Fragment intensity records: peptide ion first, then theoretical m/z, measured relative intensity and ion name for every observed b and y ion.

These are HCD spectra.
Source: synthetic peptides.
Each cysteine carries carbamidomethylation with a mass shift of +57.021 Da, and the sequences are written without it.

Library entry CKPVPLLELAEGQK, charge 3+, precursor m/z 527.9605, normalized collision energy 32
147.113	47	y1
291.657	40	b5²⁺
332.193	62	y3
348.199	25	b6²⁺
404.741	11	b7²⁺
461.235	35	y4
485.254	47	b4
532.273	100	y5
549.314	25	y10²⁺
582.307	8	b5
645.357	91	y6
695.391	89	b6
774.399	89	y7
887.483	43	y8
937.518	26	b8

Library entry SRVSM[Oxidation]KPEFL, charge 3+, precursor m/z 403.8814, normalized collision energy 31
132.102	100	y1
244.140	34	b2
279.170	13	y2
343.209	12	b3
401.716	6	b7²⁺
430.241	18	b4
466.237	42	b8²⁺
505.266	13	y4
539.771	14	b9²⁺
577.276	57	b5
705.371	26	b6

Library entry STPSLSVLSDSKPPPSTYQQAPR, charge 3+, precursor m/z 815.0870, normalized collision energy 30
175.119	5	y1
189.087	17	b2
272.172	3	y2
524.265	4	y9²⁺
572.791	33	y10²⁺
573.288	5	b6
621.317	100	y11²⁺
685.365	4	y12²⁺
728.881	19	y13²⁺
786.394	17	y14²⁺
829.910	55	y15²⁺
863.437	6	y7
886.452	68	y16²⁺
935.987	23	y17²⁺
979.503	67	y18²⁺
987.499	6	b10
1036.045	26	y19²⁺
1047.522	19	y9
1079.561	21	y20²⁺
1128.087	45	y21²⁺
1144.575	29	y10
1241.627	99	y11

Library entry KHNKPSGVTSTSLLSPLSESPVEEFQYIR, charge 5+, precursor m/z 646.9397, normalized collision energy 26
175.119	26	y1
288.203	14	y2
363.700	8	y5²⁺
428.222	4	y6²⁺
451.266	34	y3
484.272	6	b14³⁺
513.283	17	b15³⁺
569.304	5	b11²⁺
579.325	41	y4
590.803	20	y9²⁺
612.820	34	b12²⁺
655.353	16	b19³⁺
669.362	100	b13²⁺
684.364	11	b20³⁺
725.904	48	b14²⁺
726.393	82	y5
749.405	8	b7
769.420	64	b15²⁺
792.752	7	b23³⁺
798.899	4	y13²⁺
817.947	4	b16²⁺
847.425	40	y14²⁺
855.436	35	y6
874.489	14	b17²⁺
890.941	10	y15²⁺
927.475	8	b26³⁺
949.521	4	b9
982.526	6	b19²⁺
984.479	40	y7
1026.042	5	b20²⁺
1083.547	6	y8
1180.600	20	y9
1267.632	9	y10
1483.706	7	y12

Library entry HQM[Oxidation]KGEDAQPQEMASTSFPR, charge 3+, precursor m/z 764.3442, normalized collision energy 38
175.119	14	y1
266.125	33	b2
272.172	19	y2
364.163	13	b6²⁺
413.160	12	b3
419.240	7	y3
421.677	14	b7²⁺
457.195	7	b8²⁺
506.272	16	y4
521.225	7	b9²⁺
541.255	5	b4
569.751	7	b10²⁺
607.320	20	y5
625.795	5	y11²⁺
694.352	66	y6
727.319	15	b6
765.389	69	y7
842.346	16	b7
896.429	79	y8
913.383	7	b8
1025.472	99	y9
1041.442	33	b9
1153.531	28	y10
1250.583	100	y11

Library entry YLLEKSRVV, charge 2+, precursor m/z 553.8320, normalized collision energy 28
217.155	2	y2
277.155	74	b2
294.695	4	y5²⁺
359.216	5	y6²⁺
373.256	4	y3
390.239	13	b3
415.758	95	y7²⁺
445.758	17	b7²⁺
460.288	30	y4
472.300	48	y8²⁺
495.293	17	b8²⁺
519.281	7	b4
588.383	48	y5
647.376	1	b5
717.425	71	y6
734.408	1	b6
830.509	100	y7
890.509	2	b7
943.594	6	y8
989.578	1	b8

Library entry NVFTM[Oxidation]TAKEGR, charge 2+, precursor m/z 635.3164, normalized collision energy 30
175.119	5	y1
214.119	53	b2
232.140	21	y2
361.183	29	y3
361.187	29	b3
455.227	18	y8²⁺
455.229	18	b8²⁺
489.278	9	y4
519.750	16	b9²⁺
528.761	100	y9²⁺
560.315	11	y5
578.295	17	y10²⁺
609.270	3	b5
661.363	26	y6
808.398	21	y7
909.446	50	y8
909.450	50	b8
1038.492	9	b9
1056.514	63	y9

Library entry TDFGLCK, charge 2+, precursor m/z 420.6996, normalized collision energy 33
147.113	33	y1
217.082	62	b2
307.143	100	y2
312.662	6	y5²⁺
420.228	46	y3
477.249	75	y4
624.317	91	y5
739.344	35	y6

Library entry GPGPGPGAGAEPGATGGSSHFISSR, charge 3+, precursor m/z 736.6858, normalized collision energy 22
155.081	11	b2
175.119	6	y1
212.103	6	b3
309.156	9	b4
349.183	19	y3
366.177	34	b5
373.701	7	y6²⁺
462.267	17	y4
489.244	8	y9²⁺
517.754	23	y10²⁺
520.251	5	b7
568.278	30	y11²⁺
591.289	11	b8
609.336	16	y5
680.834	100	y14²⁺
745.355	12	y15²⁺
746.394	18	y6
780.874	5	y16²⁺
800.361	15	b20²⁺
809.384	31	y17²⁺
833.426	11	y7
844.903	14	y18²⁺
848.390	55	b11
873.895	15	b21²⁺
920.458	9	y8
921.940	38	y20²⁺
930.437	15	b22²⁺
950.451	12	y21²⁺
977.480	15	y9
1027.488	19	y23²⁺
1034.501	22	y10
1073.501	13	b14
1135.549	14	y11

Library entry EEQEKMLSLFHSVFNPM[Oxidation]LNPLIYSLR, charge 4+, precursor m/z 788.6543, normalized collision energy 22
175.119	4	y1
375.235	7	y3
431.263	48	y7²⁺
488.285	16	y8²⁺
538.298	20	y4
544.827	4	y9²⁺
607.294	9	b15³⁺
639.645	11	b16³⁺
651.382	18	y5
666.871	32	y11²⁺
688.657	31	b17³⁺
726.352	15	b18³⁺
764.366	31	b19³⁺
779.882	13	b13²⁺
796.717	7	b20³⁺
834.412	5	b21³⁺
853.416	10	b14²⁺
861.519	100	y7
910.438	92	b15²⁺
975.562	24	y8
1032.482	35	b17²⁺
1088.646	6	y9
1146.045	20	b19²⁺

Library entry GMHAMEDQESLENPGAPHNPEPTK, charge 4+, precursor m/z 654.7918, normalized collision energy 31
147.113	8	y1
248.160	2	y2
326.128	11	b3
345.213	29	y3
382.196	7	y11³⁺
386.641	12	b7²⁺
397.165	17	b4
411.709	3	y7²⁺
450.671	10	b8²⁺
460.235	17	y8²⁺
495.754	4	y9²⁺
500.920	1	y14³⁺
515.192	7	b9²⁺
524.265	9	y10²⁺
528.206	13	b5
558.708	6	b10²⁺
571.309	21	y5
572.791	100	y11²⁺
629.812	31	y12²⁺
657.248	18	b6
685.352	23	y6
694.334	19	y13²⁺
750.876	10	y14²⁺
772.275	18	b7
790.336	3	b22³⁺
794.392	19	y15²⁺
822.410	3	y7
858.913	5	y16²⁺
900.334	19	b8
919.463	37	y8
990.500	4	y9
1029.376	7	b9
1047.522	7	y10
1116.408	6	b10
1144.575	16	y11

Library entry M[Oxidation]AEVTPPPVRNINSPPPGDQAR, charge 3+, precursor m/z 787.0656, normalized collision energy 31
175.119	4	y1
219.080	5	b2
348.122	3	b3
370.688	4	y7²⁺
374.215	14	y3
419.214	15	y8²⁺
447.191	4	b4
547.787	2	b10²⁺
643.316	5	y6
645.291	6	b6
661.350	3	b12²⁺
711.366	4	y13²⁺
740.369	8	y7
761.888	3	b14²⁺
809.426	3	y15²⁺
810.414	4	b15²⁺
837.421	15	y8
857.953	100	y16²⁺
858.941	30	b16²⁺
924.453	7	y9
993.491	6	b19²⁺
1038.496	5	y10

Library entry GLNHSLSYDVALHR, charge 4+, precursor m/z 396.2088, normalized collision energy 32
156.593	5	y2²⁺
171.113	10	b2
175.119	42	y1
213.135	5	y3²⁺
248.653	10	y4²⁺
312.178	38	y2
355.701	7	y6²⁺
425.262	51	y3
496.299	100	y4
509.247	7	b5
595.367	35	y5
710.394	39	y6
873.458	4	y7
960.490	5	y8

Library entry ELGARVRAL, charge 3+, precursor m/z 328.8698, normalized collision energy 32
132.102	7	y1
203.139	3	y2
307.708	1	y5²⁺
343.227	5	y6²⁺
359.240	4	y3
371.738	100	y7²⁺
428.280	9	y8²⁺
458.309	12	y4